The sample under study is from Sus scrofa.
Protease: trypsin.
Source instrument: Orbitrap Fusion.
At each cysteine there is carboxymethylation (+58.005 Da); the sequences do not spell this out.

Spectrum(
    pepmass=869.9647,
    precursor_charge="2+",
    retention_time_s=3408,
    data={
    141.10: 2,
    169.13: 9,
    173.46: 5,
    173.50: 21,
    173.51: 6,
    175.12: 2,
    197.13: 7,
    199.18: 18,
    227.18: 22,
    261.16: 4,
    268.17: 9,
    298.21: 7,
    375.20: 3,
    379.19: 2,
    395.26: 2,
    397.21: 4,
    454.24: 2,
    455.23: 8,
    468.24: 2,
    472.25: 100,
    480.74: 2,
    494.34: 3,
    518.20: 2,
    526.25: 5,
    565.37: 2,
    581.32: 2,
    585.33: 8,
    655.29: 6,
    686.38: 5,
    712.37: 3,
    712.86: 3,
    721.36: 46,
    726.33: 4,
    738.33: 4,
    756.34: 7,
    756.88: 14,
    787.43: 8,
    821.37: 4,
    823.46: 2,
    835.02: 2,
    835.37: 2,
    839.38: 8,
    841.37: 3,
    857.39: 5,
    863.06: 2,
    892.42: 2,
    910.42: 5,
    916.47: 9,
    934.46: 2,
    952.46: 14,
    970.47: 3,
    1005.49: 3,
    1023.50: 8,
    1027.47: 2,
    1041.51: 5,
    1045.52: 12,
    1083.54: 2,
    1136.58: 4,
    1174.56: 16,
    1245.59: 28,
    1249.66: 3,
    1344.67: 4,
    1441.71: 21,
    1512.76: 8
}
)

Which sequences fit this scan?
* LIAPVAEEETTIPNNK	firm

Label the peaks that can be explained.
261.16	y2 +NK
375.20	y3 +N
472.25	y4 +P
585.33	y5 +I
686.38	y6 +T
787.43	y7 +T
916.47	y8 +E
1045.52	y9 +E
1174.56	y10 +E
1245.59	y11 +A
1344.67	y12 +V
1441.71	y13 +P
721.36	y13²⁺
1512.76	y14 +A
756.88	y14²⁺
227.18	b2 +LI
298.21	b3 +A
395.26	b4 +P
494.34	b5 +V
565.37	b6 +A
823.46	b8 +EE
454.24	y4-H2O
455.23	y4-NH3
1136.58	b11-H2O
199.18	a2
169.13	int. PV-CO
197.13	int. PV
268.17	int. APV
397.21	int. PVAE
526.25	int. PVAEE
655.29	int. PVAEEE

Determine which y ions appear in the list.
y2, y3, y4, y5, y6, y7, y8, y9, y10, y11, y12, y13 and y14.

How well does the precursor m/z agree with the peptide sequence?
By calculation the m/z is 869.9647, which means an error of 0.0 ppm.

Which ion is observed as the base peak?
The peak at m/z 472.25 is assigned to y4, which represents the last 4 residues (PNNK), charge 1+.